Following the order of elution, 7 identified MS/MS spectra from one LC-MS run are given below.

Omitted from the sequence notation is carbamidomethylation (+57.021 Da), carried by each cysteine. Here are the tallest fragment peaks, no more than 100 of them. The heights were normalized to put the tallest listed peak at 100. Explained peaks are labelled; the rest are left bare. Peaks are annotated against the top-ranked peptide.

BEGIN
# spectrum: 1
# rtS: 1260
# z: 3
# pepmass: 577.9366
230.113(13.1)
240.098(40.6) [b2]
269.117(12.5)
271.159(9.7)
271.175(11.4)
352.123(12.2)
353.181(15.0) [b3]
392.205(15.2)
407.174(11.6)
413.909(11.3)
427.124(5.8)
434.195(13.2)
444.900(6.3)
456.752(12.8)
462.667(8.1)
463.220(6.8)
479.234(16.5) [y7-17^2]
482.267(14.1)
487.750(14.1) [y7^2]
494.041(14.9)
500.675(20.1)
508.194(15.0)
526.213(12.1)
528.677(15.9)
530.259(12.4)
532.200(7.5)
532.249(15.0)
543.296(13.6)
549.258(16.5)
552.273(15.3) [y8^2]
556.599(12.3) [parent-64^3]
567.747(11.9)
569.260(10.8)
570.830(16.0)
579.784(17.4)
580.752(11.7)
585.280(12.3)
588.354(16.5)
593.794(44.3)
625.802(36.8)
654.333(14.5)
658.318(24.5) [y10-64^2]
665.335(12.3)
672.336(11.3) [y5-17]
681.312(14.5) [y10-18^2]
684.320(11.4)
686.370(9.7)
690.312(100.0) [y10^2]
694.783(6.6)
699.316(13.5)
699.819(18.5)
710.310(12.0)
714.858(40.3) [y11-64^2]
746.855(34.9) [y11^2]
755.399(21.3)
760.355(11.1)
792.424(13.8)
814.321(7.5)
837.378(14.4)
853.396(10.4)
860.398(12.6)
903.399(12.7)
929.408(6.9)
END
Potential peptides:
  [-17.0265]-QQLEM[+15.9949]EREEEQKR - 0.90
Neutral mass: 1730.788 Da

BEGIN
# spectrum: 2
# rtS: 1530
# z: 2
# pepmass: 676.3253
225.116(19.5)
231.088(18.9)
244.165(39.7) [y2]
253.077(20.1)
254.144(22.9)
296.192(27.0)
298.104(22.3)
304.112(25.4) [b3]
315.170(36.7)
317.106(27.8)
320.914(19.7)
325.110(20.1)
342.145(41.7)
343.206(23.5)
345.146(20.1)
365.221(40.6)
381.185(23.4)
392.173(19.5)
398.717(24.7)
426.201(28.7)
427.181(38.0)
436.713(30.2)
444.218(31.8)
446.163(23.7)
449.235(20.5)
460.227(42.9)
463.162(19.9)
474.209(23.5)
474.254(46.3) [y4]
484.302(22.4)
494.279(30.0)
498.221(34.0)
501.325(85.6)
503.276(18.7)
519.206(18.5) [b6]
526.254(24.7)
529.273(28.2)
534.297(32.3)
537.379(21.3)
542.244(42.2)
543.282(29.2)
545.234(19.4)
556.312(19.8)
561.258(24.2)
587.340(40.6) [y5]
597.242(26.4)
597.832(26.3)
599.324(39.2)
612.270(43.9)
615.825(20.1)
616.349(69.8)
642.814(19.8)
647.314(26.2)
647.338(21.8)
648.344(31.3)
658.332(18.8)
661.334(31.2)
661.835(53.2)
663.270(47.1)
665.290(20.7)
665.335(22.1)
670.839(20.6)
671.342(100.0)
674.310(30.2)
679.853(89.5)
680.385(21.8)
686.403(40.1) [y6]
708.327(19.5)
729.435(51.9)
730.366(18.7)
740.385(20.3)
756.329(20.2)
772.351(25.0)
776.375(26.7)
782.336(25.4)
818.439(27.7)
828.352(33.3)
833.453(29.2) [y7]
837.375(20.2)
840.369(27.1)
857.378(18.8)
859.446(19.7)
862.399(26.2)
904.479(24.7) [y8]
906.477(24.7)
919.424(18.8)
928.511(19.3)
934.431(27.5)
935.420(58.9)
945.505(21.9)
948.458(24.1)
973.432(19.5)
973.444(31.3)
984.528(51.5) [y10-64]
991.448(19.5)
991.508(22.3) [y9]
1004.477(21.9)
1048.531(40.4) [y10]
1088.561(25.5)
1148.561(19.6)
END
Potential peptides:
  SDTGSAM[+15.9949]VLTEPK - 0.90
Neutral mass: 1350.636 Da

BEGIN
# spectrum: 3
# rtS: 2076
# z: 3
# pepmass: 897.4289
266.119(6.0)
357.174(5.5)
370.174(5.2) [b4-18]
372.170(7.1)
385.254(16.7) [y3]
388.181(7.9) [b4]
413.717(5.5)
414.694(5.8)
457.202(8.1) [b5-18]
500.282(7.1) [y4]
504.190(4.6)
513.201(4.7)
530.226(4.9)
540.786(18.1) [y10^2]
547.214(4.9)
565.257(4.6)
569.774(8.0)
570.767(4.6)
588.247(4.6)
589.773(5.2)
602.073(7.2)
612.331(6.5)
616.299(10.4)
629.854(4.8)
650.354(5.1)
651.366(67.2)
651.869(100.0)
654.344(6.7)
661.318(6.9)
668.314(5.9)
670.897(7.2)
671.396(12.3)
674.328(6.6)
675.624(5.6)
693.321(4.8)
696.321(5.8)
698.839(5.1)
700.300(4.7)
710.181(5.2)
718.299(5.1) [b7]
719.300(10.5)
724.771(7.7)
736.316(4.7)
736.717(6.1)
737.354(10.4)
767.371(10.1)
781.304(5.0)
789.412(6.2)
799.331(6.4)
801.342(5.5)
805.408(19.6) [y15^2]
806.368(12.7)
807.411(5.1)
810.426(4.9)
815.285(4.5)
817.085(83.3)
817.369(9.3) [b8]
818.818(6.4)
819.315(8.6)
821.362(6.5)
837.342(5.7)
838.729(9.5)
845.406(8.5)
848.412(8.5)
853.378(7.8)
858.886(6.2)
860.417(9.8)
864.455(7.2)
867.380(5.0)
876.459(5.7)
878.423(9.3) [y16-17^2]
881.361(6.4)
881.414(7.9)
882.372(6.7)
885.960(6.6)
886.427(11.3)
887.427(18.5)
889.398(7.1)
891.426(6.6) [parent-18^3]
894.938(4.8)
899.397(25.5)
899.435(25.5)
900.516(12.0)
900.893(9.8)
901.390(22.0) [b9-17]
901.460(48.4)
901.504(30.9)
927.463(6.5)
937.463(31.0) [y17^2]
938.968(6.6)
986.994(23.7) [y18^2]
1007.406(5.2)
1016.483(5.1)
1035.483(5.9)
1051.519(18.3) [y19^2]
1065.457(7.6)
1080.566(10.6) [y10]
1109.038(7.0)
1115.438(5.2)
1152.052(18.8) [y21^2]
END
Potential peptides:
  SAQTSNEVTYPAHSHPPASLDDLPR - 0.90
Neutral mass: 2689.265 Da

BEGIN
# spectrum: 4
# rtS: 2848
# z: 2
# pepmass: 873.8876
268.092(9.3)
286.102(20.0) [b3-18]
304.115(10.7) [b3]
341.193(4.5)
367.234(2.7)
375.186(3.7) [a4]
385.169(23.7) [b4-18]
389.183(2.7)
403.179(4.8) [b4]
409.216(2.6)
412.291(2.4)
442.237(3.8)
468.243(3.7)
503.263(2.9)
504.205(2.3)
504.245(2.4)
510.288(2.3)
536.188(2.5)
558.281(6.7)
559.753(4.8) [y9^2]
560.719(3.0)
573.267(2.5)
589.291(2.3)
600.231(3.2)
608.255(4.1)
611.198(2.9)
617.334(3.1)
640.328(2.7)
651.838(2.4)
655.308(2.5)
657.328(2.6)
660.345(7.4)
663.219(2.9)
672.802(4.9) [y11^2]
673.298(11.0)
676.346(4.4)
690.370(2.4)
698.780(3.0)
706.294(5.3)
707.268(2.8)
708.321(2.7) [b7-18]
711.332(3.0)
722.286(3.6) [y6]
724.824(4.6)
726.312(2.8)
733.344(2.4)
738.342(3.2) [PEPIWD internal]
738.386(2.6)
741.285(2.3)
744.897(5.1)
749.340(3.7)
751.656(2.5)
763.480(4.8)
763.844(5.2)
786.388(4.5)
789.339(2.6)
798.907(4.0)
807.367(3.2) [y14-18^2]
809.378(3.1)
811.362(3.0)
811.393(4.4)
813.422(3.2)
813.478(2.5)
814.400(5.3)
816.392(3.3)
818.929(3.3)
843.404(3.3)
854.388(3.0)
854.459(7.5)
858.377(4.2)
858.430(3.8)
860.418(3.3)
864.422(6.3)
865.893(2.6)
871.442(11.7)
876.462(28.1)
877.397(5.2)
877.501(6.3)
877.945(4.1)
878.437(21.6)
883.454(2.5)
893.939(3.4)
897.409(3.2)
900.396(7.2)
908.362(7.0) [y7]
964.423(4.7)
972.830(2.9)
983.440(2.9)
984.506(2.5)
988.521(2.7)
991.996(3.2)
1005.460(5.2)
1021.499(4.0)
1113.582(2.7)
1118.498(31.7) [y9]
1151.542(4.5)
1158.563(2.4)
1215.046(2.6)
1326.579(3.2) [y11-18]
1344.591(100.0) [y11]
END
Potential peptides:
  DTSVPEPIWDDEDTK - 0.90
Neutral mass: 1745.761 Da

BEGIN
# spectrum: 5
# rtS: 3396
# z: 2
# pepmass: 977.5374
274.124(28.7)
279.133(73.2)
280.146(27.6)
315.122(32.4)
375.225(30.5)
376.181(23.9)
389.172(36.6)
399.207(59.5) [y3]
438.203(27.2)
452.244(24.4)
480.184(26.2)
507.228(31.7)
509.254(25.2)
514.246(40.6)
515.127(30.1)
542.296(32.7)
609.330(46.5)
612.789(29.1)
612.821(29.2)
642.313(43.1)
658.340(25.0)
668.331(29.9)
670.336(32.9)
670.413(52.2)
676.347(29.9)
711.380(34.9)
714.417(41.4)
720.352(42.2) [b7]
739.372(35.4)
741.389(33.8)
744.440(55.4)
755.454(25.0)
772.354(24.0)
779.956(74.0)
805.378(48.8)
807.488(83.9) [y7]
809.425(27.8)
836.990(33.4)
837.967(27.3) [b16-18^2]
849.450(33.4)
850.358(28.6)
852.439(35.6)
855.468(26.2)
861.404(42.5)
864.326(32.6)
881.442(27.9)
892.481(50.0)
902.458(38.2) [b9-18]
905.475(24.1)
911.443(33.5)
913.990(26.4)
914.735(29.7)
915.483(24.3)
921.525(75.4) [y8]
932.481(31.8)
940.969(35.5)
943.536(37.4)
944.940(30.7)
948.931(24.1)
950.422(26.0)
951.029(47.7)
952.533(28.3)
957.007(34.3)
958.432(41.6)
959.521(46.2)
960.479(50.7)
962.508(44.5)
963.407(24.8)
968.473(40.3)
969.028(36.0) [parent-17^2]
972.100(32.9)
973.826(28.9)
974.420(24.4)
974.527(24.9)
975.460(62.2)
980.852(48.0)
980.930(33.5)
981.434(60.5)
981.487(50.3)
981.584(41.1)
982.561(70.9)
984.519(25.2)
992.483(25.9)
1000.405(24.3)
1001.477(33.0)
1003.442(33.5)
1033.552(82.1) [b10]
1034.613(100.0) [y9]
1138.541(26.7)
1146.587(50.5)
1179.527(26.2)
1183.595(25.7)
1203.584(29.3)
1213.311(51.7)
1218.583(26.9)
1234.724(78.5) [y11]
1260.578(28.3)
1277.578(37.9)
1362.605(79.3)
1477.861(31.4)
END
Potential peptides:
  AASFTEISLLNPVLVHSR - 0.90
Neutral mass: 1953.060 Da

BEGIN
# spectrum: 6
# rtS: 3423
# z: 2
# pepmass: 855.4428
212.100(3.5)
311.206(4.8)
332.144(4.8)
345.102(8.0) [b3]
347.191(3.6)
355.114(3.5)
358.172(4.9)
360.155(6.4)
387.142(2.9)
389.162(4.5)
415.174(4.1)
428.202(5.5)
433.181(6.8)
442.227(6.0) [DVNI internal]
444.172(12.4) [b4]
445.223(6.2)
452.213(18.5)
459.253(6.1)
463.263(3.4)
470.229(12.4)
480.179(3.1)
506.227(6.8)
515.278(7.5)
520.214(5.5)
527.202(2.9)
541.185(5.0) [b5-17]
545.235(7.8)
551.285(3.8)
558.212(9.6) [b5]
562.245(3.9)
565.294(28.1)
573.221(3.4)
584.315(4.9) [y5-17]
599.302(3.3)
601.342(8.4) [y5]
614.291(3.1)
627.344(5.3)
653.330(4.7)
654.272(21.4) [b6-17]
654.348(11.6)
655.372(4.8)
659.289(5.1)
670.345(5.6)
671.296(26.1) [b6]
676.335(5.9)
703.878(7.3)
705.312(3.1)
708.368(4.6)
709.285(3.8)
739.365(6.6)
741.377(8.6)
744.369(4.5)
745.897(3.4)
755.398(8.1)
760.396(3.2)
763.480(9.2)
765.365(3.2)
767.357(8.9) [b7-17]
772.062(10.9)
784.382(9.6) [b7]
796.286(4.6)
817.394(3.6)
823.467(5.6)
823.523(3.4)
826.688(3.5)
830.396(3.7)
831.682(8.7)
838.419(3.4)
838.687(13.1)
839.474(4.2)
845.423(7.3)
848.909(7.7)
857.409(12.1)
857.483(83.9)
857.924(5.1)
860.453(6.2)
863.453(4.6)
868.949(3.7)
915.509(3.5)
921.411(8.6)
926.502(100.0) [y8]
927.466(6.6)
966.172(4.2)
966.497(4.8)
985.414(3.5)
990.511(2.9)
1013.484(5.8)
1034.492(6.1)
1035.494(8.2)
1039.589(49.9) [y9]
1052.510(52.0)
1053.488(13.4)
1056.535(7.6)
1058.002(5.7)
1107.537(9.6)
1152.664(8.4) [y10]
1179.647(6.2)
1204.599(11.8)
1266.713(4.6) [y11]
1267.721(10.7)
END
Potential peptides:
  NDDVNILPLDALQNR - 0.90
Neutral mass: 1708.871 Da

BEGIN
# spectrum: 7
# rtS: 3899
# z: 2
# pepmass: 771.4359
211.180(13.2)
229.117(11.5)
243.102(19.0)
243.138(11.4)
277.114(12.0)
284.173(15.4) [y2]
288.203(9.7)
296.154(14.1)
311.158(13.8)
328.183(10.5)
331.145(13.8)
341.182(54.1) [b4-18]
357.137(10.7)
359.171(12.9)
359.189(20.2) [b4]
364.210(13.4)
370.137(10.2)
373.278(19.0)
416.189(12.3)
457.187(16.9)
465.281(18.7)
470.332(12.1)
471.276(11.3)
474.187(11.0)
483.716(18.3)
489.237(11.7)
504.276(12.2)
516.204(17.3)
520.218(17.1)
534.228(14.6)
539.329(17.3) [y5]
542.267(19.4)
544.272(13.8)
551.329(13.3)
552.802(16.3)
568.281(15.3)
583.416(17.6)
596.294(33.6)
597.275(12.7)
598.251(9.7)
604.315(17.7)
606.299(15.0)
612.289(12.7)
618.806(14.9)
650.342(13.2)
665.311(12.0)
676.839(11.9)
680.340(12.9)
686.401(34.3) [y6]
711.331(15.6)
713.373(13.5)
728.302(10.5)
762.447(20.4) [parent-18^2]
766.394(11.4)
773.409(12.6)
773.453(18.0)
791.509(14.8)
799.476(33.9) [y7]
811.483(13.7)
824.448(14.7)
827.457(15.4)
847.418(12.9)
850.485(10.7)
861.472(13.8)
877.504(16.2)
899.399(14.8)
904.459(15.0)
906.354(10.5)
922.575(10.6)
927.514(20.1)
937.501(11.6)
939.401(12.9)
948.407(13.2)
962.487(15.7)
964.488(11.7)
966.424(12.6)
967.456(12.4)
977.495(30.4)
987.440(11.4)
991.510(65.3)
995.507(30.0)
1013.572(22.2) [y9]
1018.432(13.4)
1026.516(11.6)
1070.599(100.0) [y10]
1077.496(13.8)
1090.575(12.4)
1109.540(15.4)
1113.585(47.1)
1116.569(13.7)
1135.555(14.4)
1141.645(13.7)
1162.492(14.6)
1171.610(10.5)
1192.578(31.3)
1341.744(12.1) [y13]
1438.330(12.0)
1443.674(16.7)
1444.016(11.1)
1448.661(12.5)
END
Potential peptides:
  SLSALGDVIFALAHK - 0.99
Neutral mass: 1540.857 Da

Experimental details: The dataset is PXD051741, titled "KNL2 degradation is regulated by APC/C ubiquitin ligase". The sample derives from Arabidopsis thaliana. Sample details: extract: IgG bead affinity purification, in-gel tryptic digest. The proteins were cleaved with trypsin. The instrument in this experiment was maXis.